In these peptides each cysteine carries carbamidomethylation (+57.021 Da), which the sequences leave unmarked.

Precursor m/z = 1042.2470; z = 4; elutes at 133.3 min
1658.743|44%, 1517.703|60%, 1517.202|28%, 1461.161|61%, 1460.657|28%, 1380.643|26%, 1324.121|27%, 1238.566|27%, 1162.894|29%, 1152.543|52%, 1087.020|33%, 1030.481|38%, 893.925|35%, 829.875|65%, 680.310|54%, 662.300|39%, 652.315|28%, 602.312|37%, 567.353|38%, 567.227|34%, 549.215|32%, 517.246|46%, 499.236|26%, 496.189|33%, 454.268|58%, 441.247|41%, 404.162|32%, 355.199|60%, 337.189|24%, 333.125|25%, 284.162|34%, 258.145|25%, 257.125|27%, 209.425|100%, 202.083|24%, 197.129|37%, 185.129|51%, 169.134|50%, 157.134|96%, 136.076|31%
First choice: ALSGGMYPVSAVLCNDQVMLCIKPGEHGSTYGGNPLGCR - good
Modified residues: only the fixed ones
Molecular formula: C176H281N51O56S5
Precursor error: +6.6 ppm
From protein: Ornithine aminotransferase, mitochondrial (Oat, Q9VW26)
Taxon: Drosophila melanogaster
Observed mass: 4164.959 Da
Stretches of unproven order: A1-L2, S3-M6, P8-V12, N15-V18, C21-I22, P24-H27, G28-N34, P35-R39
Peak labels: 602.312 y5 | 1238.566 y12 | 1658.743 y16 | 829.875 y16^2 | 893.925 y17^2 | 1030.481 y19^2 | 1087.020 y20^2 | 1152.543 y21^2 | 1380.643 y25^2 | 1460.657 y26^2 | 1517.202 y27^2 | 1162.894 y32^3 | 185.129 b2 | 517.246 b6 | 680.310 b7 | 499.236 b6-H2O | 662.300 b7-H2O | 157.134 a2 | 652.315 a7 | 169.134 internal-PV-CO | 197.129 internal-PV | 202.083 internal-SGG | 258.145 internal-LSG | 284.162 internal-PVS | 333.125 internal-SGGM | 355.199 internal-PVSA | 454.268 internal-PVSAV | 567.353 internal-PVSAVL | 136.076 imm. Y | 1461.161 y26^2 iso1 | 1517.703 y27^2 iso1

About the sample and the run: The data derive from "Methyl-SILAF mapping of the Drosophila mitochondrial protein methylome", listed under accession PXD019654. Sample organism: Drosophila melanogaster. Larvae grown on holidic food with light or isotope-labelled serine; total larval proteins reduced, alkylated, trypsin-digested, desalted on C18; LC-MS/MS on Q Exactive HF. Peptides were produced with trypsin as the protease. Dissociation method: HCD.